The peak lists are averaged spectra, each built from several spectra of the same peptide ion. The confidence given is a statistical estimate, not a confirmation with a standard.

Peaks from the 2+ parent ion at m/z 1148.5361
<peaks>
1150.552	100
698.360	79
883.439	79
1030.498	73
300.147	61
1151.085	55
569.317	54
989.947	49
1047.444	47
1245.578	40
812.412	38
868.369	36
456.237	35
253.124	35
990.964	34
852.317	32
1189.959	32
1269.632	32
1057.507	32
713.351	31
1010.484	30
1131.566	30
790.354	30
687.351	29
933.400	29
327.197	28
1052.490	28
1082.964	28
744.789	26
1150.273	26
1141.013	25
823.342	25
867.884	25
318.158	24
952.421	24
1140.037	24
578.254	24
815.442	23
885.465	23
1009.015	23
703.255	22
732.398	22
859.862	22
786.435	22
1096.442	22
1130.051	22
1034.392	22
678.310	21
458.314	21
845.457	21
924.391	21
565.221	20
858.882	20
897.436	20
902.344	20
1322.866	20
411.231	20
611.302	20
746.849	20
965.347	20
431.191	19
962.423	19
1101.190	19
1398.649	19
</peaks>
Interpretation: VINLEEGGAFTNSSAEDMLN[Deamidated]AL
Assignment confidence: probable, 85%
Other candidates: anything else, unlikely, 15%
Elemental formula: C97H154N24O38S
Order not fixed by the main ion series: V1-N3, L4-E5, S13-L19, N20-L22
Ion assignments:
y3-H2O: 300.147
y3: 318.158
b3: 327.197
int. MLN[Deamidated]A: 431.191
b5: 569.317
b6: 698.360
b8: 812.412
b9: 883.439
b10: 1030.498
y10-NH3: 1034.392
b11: 1131.566
prec-NH3++: 1140.037
b12: 1245.578

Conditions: This sample is of Zea mays origin. The fragmentation method was CID.